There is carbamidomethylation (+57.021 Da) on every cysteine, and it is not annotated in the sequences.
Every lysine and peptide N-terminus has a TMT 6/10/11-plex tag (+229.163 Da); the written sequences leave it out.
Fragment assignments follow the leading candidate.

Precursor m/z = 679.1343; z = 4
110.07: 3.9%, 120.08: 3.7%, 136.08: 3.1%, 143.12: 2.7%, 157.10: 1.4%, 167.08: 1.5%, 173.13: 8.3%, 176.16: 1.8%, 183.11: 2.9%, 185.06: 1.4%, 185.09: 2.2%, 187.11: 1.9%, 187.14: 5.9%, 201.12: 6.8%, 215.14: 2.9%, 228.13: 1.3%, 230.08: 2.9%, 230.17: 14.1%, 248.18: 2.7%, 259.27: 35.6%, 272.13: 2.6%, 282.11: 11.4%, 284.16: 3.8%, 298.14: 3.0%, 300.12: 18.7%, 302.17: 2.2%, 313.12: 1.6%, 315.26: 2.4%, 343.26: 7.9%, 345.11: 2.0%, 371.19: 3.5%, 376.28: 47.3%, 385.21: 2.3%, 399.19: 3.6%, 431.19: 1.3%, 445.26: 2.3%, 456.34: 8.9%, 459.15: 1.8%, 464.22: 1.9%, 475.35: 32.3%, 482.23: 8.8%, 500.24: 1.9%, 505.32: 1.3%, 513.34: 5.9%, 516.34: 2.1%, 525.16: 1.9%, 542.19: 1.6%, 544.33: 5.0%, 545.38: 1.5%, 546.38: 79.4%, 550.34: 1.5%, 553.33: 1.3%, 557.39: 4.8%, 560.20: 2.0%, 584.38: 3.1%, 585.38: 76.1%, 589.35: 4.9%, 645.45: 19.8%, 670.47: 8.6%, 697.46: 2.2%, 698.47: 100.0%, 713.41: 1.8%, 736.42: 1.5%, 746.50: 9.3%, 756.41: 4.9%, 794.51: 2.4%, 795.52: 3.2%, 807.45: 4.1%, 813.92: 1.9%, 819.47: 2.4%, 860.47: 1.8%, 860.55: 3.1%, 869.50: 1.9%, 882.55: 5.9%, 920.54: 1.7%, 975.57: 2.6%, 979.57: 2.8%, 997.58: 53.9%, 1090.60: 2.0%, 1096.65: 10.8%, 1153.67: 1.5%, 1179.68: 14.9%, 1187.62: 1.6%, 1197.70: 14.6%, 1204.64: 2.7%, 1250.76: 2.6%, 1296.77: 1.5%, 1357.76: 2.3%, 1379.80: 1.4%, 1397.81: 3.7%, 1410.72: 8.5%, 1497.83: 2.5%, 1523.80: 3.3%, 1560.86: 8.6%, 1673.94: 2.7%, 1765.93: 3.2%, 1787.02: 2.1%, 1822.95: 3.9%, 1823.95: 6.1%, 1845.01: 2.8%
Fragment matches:
ion	m/z
y1	376.28
y2	475.35
y3	546.38
y4	645.45
y5	746.50
y6	860.55
b1	343.26
b2	456.34
b3	585.38
b4	698.47
b5	795.52
b6	882.55
b7	997.58
b8	1096.65
b9	1197.70
b10	1296.77
b11	1397.81
b7-H2O	979.57
b9-H2O	1179.68
b11-H2O	1379.80
a1	315.26
a3	557.39
a4	670.47
int(PS-CO)	157.10
int(PS-H2O)	167.08
int(VT-CO)	173.13
int(VT-H2O)	183.11
int(PS)	185.09
int(TL-CO)	187.14
int(VT)	201.12
int(TL)	215.14
int(LN)	228.13
int(ND)	230.08
int(PSD-H2O)	282.11
int(TVT-H2O)	284.16
int(PSD)	300.12
int(TVT)	302.17
int(PSDV)	399.19
int(PSDVT)	500.24
cleaved tag	230.17
Candidate: LLEIPSDVTVTLNDNNTVAVK
ID confidence: very likely, 90%
Formula: C114[13C]8H207N27[15N]2O39
Theoretical neutral mass: 2712.5315 Da
Error: -8.6 ppm
Cleavages seen: 17 of 20
Protein match: Large ribosomal subunit protein uL6 (rplF, P46898)
Protein positions: 8-28
Species: Bacillus subtilis
Order taken from the database: L12-N15

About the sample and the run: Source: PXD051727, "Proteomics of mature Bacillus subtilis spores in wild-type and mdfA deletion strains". The biological material was derived from Bacillus subtilis PY79. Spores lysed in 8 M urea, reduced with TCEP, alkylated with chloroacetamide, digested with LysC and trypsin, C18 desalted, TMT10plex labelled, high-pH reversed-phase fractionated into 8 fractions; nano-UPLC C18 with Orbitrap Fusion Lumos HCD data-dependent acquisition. Recorded for this sample: strain: PY79; material: mature spores; extract: high pH reversed-phase peptide fraction; fraction: 4. The peptides come from proteins digested with trypsin.